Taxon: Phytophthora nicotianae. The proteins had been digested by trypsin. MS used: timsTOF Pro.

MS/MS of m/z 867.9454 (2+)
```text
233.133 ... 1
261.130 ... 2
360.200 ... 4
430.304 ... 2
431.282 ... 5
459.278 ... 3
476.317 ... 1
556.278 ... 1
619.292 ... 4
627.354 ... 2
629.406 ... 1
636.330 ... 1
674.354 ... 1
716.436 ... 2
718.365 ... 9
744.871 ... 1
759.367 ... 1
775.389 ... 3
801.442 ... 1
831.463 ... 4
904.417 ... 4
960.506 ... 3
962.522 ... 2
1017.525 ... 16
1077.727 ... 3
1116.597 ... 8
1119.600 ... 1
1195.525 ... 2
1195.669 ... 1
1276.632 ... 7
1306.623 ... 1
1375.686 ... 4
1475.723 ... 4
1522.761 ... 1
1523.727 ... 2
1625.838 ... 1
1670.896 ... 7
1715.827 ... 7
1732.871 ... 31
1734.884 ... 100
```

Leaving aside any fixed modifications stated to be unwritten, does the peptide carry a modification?
Yes, it bears oxidation on M1, carbamidomethylation on C5 and deamidation on N9.

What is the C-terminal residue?
K = lysine.

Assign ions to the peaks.
  430.304 y4
  629.406 y6
  716.436 y7
  831.463 y8
  960.506 y9
  1017.525 y10
  1116.597 y11
  1276.632 y12
  1375.686 y13
  261.130 b2
  360.200 b3
  619.292 b5
  718.365 b6
  775.389 b7
  904.417 b8
  1475.723 b14
  233.133 a2
  1734.884 parent

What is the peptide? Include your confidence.
M[Oxidation]LVVC[Carbamidomethyl]VGEN[Deamidated]SQAGIIK
Assignment confidence: almost certain, 98%
Other possibilities: n/a